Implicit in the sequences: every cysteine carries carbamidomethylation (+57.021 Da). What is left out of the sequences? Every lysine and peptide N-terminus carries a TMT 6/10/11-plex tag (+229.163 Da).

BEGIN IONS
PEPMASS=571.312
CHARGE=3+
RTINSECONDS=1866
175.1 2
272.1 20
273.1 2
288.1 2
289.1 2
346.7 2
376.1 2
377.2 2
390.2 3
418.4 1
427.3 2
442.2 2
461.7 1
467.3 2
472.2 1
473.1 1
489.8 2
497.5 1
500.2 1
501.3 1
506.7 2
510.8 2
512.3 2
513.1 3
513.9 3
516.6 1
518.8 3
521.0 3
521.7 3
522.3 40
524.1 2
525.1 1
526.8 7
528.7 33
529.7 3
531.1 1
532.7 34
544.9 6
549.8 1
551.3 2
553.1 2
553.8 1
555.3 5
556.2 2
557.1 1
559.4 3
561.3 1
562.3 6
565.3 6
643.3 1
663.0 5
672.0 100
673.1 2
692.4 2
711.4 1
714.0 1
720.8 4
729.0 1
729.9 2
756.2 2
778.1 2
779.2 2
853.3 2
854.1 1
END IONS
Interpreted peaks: b11-H3PO4²⁺ 672.0 | y2 272.1 | b3 555.3 | y1 175.1 | b3 13C 556.2
Assignment: VLLHSPGRPSS(+79.97)PR
How sure: probable
Chemical formula: C69[13C]4H124N22[15N]O22P; Theoretical neutral mass: 1710.9133 Da; Matched intensity: 36%; Backbone bonds with an ion: 3 of 12; Source protein: PDZ and LIM domain protein 2 (Pdlim2, Q8R1G6); Protein positions: 195-207; Neutral mass: 1710.914 Da; Order not fixed by the main ion series: V1-L3, H4-S11

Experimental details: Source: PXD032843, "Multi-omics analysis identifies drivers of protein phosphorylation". Source species: Mus musculus. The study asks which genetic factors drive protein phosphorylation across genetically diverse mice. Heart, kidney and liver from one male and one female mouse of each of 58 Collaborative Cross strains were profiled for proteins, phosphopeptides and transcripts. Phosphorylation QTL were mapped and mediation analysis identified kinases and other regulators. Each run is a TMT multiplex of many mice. Digestion protease: trypsin. Fragmented using CID. The fragment scans are low resolution (about ±0.5 m/z).